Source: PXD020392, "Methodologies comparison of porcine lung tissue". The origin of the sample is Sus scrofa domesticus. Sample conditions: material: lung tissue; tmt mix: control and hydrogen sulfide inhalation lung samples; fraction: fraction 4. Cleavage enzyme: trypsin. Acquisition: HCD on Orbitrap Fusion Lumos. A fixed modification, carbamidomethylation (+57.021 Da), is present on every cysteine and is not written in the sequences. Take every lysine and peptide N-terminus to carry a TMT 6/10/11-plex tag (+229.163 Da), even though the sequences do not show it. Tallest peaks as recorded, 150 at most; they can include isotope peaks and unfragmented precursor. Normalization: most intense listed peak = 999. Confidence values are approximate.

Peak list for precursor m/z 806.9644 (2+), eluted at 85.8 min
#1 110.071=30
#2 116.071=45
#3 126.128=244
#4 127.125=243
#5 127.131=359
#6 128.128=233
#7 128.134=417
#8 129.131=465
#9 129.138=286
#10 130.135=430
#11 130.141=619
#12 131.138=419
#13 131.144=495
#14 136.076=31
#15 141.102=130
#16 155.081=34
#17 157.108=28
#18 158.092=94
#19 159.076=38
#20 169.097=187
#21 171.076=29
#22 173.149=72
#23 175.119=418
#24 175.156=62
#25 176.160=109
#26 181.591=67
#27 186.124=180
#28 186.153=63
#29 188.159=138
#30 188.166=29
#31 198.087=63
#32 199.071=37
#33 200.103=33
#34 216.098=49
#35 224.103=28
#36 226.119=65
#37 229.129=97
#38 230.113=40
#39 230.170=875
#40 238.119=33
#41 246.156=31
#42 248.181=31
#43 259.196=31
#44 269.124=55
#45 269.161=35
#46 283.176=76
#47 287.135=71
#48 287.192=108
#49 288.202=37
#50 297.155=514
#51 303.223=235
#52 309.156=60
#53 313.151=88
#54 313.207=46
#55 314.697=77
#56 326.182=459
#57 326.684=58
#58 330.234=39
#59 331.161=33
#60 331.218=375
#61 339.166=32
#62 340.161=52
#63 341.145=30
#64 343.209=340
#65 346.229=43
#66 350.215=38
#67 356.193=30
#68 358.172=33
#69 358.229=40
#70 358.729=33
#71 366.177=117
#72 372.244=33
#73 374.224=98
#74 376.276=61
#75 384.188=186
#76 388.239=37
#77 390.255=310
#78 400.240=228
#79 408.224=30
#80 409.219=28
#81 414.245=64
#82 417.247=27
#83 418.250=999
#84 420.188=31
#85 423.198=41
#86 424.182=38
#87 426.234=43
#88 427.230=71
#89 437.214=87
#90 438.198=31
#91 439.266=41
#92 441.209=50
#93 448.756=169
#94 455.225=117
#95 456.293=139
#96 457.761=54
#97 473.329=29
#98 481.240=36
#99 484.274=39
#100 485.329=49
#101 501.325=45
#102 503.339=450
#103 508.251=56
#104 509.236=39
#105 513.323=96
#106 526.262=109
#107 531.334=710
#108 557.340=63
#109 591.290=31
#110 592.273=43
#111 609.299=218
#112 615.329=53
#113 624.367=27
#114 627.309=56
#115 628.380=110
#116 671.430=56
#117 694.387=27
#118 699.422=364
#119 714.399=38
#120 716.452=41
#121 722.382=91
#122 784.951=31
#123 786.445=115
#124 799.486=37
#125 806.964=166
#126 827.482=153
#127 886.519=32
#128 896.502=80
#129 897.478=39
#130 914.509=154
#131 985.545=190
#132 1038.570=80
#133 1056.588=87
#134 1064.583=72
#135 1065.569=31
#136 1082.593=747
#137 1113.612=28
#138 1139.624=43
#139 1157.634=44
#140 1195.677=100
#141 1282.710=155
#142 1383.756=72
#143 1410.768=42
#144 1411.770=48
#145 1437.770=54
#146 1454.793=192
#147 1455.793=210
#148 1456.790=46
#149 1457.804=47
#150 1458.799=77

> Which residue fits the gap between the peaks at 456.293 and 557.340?
Here the gap is 101.047, a match for threonine (T) with its residue mass of 101.048.

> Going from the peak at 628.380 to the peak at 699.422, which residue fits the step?
They sit 71.042 apart, and that matches alanine (A) (residue mass 71.037).

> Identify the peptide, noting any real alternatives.
TSLPAQSAATLPAR (very strong, 99%)

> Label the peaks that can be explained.
  175.119 y1
  246.156 y2
  343.209 y3
  456.293 y4
  557.340 y5
  786.445 y8
  1082.593 y11
  1195.677 y12
  1282.710 y13
  331.218 b1
  418.250 b2
  531.334 b3
  628.380 b4
  699.422 b5
  827.482 b6
  914.509 b7
  985.545 b8
  1056.588 b9
  1157.634 b10
  157.108 y1-H2O
  158.092 y1-NH3
  229.129 y2-NH3
  326.182 y3-NH3
  439.266 y4-NH3
  448.756 y9-H2O^2
  484.274 y10-H2O^2
  1064.583 y11-H2O
  1065.569 y11-NH3
  400.240 b2-H2O
  513.323 b3-H2O
  896.502 b7-H2O
  1038.570 b9-H2O
  1139.624 b10-H2O
  303.223 a1
  390.255 a2
  503.339 a3
  671.430 a5
  799.486 a6
  886.519 a7
  806.964 parent^2
  141.102 internal PA-CO
  159.076 internal SA
  169.097 internal PA
  198.087 internal QS-H2O
  200.103 internal AQ
  216.098 internal QS
  230.113 internal SAA
  269.124 internal AQS-H2O
  287.135 internal AQS
  297.155 internal PAQ
  331.161 internal SAAT
  358.172 internal AQSA
  384.188 internal PAQS
  455.225 internal PAQSA
  526.262 internal PAQSAA
  230.170 intact tag
  126.128 reporter
  127.125 reporter
  127.131 reporter
  128.128 reporter
  128.134 reporter
  129.131 reporter
  129.138 reporter
  130.135 reporter
  130.141 reporter
  131.138 reporter
  131.144 reporter

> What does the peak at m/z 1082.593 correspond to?
The ion y11 gives the peak at m/z 1082.593; it corresponds to the last 11 residues (PAQSAATLPAR), charge 1+.

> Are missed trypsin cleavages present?
No site was missed.

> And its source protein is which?
Spectrin beta chain (A0A480YNX2), residues 2187 to 2200; number of other genes with the same peptide: 5.